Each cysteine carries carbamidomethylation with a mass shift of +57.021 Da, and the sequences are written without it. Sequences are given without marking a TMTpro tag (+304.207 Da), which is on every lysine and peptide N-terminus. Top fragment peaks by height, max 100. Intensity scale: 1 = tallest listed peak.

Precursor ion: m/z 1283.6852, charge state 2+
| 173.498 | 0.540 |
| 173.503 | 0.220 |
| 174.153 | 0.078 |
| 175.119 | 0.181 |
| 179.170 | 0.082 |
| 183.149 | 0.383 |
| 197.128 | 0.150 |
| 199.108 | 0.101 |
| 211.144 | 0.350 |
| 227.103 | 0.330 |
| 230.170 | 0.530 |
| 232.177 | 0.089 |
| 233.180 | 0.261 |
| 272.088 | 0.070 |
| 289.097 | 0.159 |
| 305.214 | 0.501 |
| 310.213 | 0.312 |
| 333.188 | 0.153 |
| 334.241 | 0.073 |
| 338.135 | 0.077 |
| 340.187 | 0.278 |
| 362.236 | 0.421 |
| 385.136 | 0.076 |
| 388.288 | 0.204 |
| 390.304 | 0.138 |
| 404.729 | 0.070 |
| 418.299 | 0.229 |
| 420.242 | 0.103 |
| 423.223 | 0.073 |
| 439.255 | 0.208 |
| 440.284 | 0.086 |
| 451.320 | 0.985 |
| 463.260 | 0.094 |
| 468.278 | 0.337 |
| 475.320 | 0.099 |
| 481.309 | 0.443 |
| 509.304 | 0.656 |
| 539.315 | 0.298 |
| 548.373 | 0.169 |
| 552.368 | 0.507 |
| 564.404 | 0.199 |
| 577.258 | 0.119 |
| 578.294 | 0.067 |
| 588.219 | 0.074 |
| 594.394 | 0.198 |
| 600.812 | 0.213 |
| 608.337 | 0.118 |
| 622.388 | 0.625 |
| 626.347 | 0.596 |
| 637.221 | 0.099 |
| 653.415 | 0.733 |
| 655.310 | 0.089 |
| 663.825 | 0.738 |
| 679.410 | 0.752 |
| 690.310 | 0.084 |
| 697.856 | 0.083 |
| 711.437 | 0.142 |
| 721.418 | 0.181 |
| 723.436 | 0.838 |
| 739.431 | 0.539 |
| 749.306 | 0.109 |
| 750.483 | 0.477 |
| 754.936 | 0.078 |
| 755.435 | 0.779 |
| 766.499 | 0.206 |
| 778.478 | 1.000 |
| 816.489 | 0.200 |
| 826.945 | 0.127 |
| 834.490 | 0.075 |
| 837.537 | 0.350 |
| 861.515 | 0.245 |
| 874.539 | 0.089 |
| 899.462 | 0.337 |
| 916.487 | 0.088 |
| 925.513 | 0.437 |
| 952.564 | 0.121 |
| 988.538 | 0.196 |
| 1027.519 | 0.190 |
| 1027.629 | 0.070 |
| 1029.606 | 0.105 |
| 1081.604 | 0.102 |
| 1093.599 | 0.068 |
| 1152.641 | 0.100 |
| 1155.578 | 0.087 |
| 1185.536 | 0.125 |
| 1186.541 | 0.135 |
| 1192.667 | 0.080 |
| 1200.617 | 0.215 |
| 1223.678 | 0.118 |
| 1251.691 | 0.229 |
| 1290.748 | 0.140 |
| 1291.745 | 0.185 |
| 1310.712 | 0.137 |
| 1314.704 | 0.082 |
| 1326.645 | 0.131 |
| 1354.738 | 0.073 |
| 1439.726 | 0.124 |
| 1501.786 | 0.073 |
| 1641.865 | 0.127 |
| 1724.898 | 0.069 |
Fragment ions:
778.478 → b5
451.320 → y1
679.410 → b4
653.415 → y3
509.304 → b2
622.388 → b3
552.368 → y2
305.214 → whole tag
750.483 → a5
481.309 → a2
925.513 → b6
362.236 → b1
837.537 → y5
861.515 → b6-CH4SO
1251.691 → precursor-CH4SO++
766.499 → y4
594.394 → a3
1310.712 → y10
1641.865 → y13
952.564 → y6
1223.678 → y9
1029.606 → b8-CH4SO
1081.604 → y7
1152.641 → y8
1192.667 → b9-CH4SO
334.241 → a1
1724.898 → y14-CH4SO
1093.599 → b8
Peptide matches: {"GFLGVM[Oxidation]PAYSAAEDALTTK": 0.99}
Error: -3.4 ppm | Explained intensity: 41% | Bond coverage: 17 of 18 | Protein: Ketimine reductase mu-crystallin (Crym, Q9QYU4) | Organism: Rattus norvegicus

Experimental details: The biological material was derived from Rattus norvegicus. Sample details: material: whole brain. The sample was digested using trypsin. Data were collected with HCD fragmentation on Orbitrap Fusion.